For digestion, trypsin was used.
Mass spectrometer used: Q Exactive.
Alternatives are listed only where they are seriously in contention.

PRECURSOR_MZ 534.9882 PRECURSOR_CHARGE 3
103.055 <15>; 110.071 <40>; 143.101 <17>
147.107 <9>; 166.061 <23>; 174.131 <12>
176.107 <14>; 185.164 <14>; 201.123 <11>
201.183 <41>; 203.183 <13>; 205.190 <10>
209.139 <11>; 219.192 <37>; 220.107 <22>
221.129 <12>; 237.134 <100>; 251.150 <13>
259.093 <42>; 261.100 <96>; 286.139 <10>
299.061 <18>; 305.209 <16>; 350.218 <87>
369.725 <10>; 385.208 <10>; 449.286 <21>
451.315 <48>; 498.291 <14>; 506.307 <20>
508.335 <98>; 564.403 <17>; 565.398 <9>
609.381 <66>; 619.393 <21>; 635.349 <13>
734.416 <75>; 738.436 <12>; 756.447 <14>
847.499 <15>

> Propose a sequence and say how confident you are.
VHLVGIDIFTGK[iTRAQ8plex] (99%)

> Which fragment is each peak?
110.07 = immonium H | 209.14 = a2 | 237.13 = b2 | 251.15 = internal-HL | 286.14 = internal-GID | 305.21 = whole tag | 350.22 = b3 | 369.73 = y4-H2O^2 | 385.21 = internal-VGID | 449.29 = b4 | 451.32 = y1 | 506.31 = b5 | 508.34 = y2 | 609.38 = y3 | 619.39 = b6 | 734.42 = b7 | 738.44 = y4-H2O | 756.45 = y4 | 847.50 = b8

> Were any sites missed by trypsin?
No.

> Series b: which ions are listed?
b2, b3, b4, b5, b6, b7 and b8.

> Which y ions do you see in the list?
y1, y2, y3 and y4.

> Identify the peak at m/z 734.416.
m/z: 734.416 | Ion: b7 | Description: the first 7 residues (VHLVGID), charge 1+